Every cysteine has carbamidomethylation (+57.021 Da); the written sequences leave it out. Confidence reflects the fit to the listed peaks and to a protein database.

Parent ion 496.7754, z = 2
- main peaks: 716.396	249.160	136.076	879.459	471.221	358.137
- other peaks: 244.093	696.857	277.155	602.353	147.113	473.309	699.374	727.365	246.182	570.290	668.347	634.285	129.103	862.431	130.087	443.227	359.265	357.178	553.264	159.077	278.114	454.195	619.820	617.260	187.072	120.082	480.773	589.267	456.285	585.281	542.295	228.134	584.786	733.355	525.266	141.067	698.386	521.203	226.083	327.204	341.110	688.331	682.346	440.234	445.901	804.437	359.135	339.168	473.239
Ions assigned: 147.113 y1; 246.182 y2; 359.265 y3; 473.309 y4; 602.353 y5; 716.396 y6; 879.459 y7; 440.234 y7^2+; 277.155 b2; 634.285 b5; 129.103 y1-H2O; 130.087 y1-NH3; 456.285 y4-NH3; 698.386 y6-H2O; 699.374 y6-NH3; 862.431 y7-NH3; 617.260 b5-NH3; 249.160 a2; 226.083 int. NE-H2O; 228.134 int. NL; 244.093 int. NE; 278.114 int. YN; 327.204 int. NLV; 339.168 int. ENL-H2O; 357.178 int. ENL; 358.137 int. NEN; 471.221 int. NENL; 521.203 int. YNEN; 136.076 imm. Y
Putative peptide: LYNENLVK [99%]
Chemical formula: C45H73N11O14
Calculated monoisotopic mass: 991.5338 Da
Precursor error: +2.4 ppm
Species: Homo sapiens
Observed mass: 991.536 Da
Residues whose order the peaks leave open: none

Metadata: Taxon: Homo sapiens. Fragmentation mode: HCD.